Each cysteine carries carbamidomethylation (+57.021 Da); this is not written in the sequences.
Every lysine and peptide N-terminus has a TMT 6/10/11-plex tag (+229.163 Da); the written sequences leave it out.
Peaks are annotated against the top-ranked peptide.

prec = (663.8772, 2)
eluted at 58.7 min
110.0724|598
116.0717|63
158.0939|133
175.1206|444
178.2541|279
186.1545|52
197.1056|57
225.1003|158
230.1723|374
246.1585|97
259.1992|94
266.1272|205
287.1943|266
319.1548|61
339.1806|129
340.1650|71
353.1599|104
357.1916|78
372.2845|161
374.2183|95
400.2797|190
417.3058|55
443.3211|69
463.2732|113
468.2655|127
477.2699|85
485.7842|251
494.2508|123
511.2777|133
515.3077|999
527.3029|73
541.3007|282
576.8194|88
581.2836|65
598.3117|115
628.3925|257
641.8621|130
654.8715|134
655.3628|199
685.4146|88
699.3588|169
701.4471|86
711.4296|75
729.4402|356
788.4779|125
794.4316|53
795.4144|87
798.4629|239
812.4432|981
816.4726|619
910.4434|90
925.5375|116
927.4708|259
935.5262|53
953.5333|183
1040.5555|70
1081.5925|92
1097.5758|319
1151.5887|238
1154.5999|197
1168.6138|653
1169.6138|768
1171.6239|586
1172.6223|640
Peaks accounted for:
175.1206 y(1) +R
246.1585 y(2) +A
374.2183 y(3) +Q
511.2777 y(4) +H
598.3117 y(5) +S
699.3588 y(6) +T
812.4432 y(7) +L
927.4708 y(8) +D
1040.5555 y(9) +I
287.1943 b(1) +G
400.2797 b(2) +I
515.3077 b(3) +D
628.3925 b(4) +L
729.4402 b(5) +T
816.4726 b(6) +S
953.5333 b(7) +H
477.2699 b(7)^2
1081.5925 b(8) +Q
541.3007 b(8)^2
576.8194 b(9)^2 +A
158.0939 y(1)-NH3
357.1916 y(3)-NH3
494.2508 y(4)-NH3
581.2836 y(5)-NH3
794.4316 y(7)-H2O
795.4144 y(7)-NH3
910.4434 y(8)-NH3
711.4296 b(5)-H2O
798.4629 b(6)-H2O
935.5262 b(7)-H2O
468.2655 b(7)-H2O^2
259.1992 a(1)
372.2845 a(2)
701.4471 a(5)
788.4779 a(6)
925.5375 a(7)
654.8715 precursor-H2O^2
655.3628 precursor-NH3^2
197.1056 SH-CO internal
225.1003 SH internal
266.1272 HQ internal
353.1599 SHQ internal
110.0724 imm H
230.1723 cleaved tag
Best match: GIDLTSHQAR - 0.99
Modified residues: only the fixed ones; Molecular formula: C53[13C]4H96N17[15N]O18; Theoretical neutral mass: 1325.7255 Da; Backbone bonds with an ion: 9 of 9; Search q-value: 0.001; From protein: Protein tyrosine phosphatase (Dhaf_4829, B8FZ72); Position in protein: 56-65; Species: Desulfitobacterium hafniense; Measured neutral mass: 1325.740 Da; Residues the ladder does not order: none

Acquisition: Derived from Desulfitobacterium hafniense DCB-2. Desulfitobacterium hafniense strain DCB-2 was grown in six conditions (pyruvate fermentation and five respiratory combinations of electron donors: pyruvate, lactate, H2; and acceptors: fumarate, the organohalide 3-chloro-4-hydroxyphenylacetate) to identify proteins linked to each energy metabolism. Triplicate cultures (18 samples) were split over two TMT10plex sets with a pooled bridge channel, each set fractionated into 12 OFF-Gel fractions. Recorded for this sample: strain: DCB-2; material: cells; extract: OFF-Gel peptide fraction; fraction: 10. The sample was digested using trypsin. These are HCD spectra acquired on Orbitrap Fusion Lumos.